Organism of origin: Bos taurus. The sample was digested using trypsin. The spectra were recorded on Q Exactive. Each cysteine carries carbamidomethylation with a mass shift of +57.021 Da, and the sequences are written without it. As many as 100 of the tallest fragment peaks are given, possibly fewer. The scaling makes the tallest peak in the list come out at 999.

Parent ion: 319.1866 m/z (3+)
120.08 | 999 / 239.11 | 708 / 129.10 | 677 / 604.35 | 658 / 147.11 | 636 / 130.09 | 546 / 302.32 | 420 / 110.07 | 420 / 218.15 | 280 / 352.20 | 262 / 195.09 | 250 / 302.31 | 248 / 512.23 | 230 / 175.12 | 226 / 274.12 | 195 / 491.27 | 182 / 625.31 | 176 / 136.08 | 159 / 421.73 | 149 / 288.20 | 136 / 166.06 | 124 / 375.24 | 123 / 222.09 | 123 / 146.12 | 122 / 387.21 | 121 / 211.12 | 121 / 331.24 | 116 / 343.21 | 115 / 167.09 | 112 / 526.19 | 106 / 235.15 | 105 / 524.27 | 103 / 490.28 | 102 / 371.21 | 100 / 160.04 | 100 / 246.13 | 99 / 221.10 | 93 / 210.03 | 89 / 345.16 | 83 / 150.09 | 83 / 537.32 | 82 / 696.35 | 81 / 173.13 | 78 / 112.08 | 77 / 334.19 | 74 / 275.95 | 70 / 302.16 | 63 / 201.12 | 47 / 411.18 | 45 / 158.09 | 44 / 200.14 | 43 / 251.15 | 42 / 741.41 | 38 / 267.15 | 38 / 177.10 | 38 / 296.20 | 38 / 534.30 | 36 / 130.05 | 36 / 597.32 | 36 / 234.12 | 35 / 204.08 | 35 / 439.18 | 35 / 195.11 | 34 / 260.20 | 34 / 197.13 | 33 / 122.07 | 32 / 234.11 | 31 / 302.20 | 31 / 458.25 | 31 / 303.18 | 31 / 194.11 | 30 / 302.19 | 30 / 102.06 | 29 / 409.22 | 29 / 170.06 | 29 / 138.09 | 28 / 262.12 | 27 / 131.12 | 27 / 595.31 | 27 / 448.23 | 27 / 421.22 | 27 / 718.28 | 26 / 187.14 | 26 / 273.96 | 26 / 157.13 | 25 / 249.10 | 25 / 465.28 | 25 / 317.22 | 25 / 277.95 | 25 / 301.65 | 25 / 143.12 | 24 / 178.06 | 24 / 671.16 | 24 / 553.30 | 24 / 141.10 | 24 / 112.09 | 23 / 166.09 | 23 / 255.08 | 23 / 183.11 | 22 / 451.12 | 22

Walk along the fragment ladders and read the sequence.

Precursor at m/z 319.1866 and 3+, hence neutral mass 954.538 Da.

y series, read from the C-terminus, beginning at water plus a proton (19.018):
y1 147.11: +128.09 = K
y2 218.15: +71.04 = A
y3 331.24: +113.09 = L/I
y4 491.27: +160.03 = C(+57.02)
y5 604.35: +113.08 = L/I
y6 741.41: +137.06 = H
What is left from the last y ion to MH+: 214.14 = maybe L/I + T; order not shown

b series, N-terminal end first, starting from the mass of a proton (1.007):
b(n) 352.20: +351.19 = a gap, not read here
b(n) 465.28: +113.08 = L/I
b(n) 625.31: +160.03 = C(+57.02)
From the final b ion to the full peptide (MH+, water subtracted): 312.22 = a gap, not read here

What the steps support is [214.14 Da]HLCLAK; they leave the rest open. Read L as L or I.

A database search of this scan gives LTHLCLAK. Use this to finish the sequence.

214.14: LT, 214.132 by calculation
Its calculated mass is 954.532 Da, and the precursor gives 954.538.

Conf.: secure, 99%
What each peak is: {"110.07": "imm(H)", "129.10": "y1-H2O", "130.09": "y1-NH3", "147.11": "y1", "187.14": "a2", "197.13": "b2-H2O", "200.14": "y2-H2O", "201.12": "y2-NH3", "218.15": "y2", "331.24": "y3", "334.19": "b3-H2O", "345.16": "int CLA", "352.20": "b3", "371.21": "y6 2+", "387.21": "int LCL", "411.18": "int HLC", "421.73": "y7 2+", "458.25": "int LCLA", "465.28": "b4", "491.27": "y4", "512.23": "int THLC", "524.27": "int HLCL", "597.32": "a5", "604.35": "y5", "625.31": "b5", "741.41": "y6"}